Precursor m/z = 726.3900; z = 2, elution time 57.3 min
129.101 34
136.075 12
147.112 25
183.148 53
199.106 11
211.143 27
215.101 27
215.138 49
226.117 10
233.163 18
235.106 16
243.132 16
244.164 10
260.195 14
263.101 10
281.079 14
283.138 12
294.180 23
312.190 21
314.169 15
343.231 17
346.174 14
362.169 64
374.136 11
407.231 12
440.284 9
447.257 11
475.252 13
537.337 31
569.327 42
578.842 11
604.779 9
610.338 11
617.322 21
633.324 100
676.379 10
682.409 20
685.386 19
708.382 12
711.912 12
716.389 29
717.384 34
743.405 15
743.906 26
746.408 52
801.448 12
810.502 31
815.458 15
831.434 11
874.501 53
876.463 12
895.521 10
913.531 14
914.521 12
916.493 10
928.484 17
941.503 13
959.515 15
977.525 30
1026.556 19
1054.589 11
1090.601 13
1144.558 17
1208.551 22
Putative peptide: none found
Precursor neutral mass: 1450.765 Da

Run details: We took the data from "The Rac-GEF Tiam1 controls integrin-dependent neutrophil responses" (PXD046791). The sample originates from Mus musculus. Sample details: material: neutrophils; treatment: fMLP; bait GST-Rac1-G15A; extract: GST-Rac1-G15A pull-down, high-pH reversed-phase fractions. Proteolysis was carried out with trypsin. Note that the data were acquired on Orbitrap Fusion Lumos with HCD fragmentation.